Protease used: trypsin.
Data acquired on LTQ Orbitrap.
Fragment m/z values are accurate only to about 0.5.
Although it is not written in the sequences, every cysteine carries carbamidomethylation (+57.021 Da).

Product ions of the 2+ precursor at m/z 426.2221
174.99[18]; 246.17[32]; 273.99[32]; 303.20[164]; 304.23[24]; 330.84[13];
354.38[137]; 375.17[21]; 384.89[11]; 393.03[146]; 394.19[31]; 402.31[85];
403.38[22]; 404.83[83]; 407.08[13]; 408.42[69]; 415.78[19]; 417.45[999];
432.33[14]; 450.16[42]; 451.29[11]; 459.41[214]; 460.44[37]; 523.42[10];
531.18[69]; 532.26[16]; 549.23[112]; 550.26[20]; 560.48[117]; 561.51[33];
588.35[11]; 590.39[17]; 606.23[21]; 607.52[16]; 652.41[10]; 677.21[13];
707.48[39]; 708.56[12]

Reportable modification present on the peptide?
No, none to report.

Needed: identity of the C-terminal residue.
The residue is arginine (R).

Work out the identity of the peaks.
| m/z | ion |
|---|---|
| 246.17 | y2 +AR |
| 303.20 | y3 +G |
| 402.31 | y4 +V |
| 459.41 | y5 +G |
| 560.48 | y6 +T |
| 707.48 | y7 +F |
| 354.38 | y7++ |
| 393.03 | b4 |
| 450.16 | b5 +G |
| 549.23 | b6 +V |
| 606.23 | b7 +G |
| 273.99 | b3-H2O |
| 375.17 | b4-H2O |
| 531.18 | b6-H2O |
| 417.45 | p-H2O++ |
| 394.19 | b4 M+1 |
| 403.38 | y4 M+1 |
| 451.29 | b5 M+1 |
| 460.44 | y5 M+1 |
| 532.26 | b6-H2O M+1 |
| 550.26 | b6 M+1 |
| 561.51 | y6 M+1 |
| 708.56 | y7 M+1 |

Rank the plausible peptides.
GSFTGVGAR (very high)

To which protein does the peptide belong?
Mitochondrial phosphate carrier protein (LEL_05755, A0A168G5X5, Akanthomyces lecanii), residues 284 to 292.

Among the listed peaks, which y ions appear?
y2, y3, y4, y5, y6 and y7.

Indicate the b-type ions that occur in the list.
b4, b5, b6 and b7.